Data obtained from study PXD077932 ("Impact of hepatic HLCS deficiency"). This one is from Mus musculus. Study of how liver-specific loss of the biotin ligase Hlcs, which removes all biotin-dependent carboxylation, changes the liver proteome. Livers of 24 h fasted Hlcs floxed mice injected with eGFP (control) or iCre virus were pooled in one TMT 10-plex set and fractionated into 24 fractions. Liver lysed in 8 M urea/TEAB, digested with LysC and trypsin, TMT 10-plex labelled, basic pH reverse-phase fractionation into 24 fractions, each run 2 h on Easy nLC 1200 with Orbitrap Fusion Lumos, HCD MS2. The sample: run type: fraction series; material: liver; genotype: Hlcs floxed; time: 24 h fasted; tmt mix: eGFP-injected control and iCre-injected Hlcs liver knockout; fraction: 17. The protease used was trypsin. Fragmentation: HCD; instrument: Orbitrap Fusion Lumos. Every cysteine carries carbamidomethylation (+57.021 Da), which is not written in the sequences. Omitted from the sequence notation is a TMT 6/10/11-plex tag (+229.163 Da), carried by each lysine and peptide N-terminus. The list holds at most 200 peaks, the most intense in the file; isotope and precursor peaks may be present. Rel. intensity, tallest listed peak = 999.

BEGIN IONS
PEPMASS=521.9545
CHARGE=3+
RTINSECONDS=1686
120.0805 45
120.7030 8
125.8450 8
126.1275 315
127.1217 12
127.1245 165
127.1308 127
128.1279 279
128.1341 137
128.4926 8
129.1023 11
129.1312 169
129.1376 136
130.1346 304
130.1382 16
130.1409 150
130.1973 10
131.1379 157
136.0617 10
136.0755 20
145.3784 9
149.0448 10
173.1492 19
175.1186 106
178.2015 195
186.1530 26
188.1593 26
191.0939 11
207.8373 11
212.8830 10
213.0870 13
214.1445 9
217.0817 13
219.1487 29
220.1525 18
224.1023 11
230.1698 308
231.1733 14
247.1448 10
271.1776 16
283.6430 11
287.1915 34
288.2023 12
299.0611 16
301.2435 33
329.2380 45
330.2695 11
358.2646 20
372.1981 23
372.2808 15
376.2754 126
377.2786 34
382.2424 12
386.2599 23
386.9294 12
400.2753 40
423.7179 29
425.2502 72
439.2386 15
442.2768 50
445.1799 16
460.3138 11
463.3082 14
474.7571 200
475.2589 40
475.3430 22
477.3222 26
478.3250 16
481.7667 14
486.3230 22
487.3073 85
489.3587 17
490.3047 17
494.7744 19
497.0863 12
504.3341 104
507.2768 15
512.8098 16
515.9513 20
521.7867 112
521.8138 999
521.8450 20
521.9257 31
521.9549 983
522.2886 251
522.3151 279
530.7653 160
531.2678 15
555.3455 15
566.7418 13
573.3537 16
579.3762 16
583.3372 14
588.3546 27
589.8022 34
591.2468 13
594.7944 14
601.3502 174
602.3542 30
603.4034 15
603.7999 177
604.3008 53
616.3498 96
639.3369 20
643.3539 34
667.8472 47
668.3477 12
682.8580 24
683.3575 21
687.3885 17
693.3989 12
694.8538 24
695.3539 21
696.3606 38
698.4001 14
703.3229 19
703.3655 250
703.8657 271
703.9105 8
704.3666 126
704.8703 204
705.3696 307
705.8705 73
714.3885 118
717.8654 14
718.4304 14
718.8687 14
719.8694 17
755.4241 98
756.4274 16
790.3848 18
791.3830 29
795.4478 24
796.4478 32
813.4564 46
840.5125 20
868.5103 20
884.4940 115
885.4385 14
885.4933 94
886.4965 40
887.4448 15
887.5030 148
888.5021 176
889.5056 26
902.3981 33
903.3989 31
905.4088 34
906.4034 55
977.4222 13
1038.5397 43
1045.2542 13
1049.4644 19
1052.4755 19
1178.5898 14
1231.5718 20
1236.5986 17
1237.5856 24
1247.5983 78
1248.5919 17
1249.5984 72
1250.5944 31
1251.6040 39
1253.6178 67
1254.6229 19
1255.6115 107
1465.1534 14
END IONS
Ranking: unidentified
Precursor neutral mass: 1562.842 Da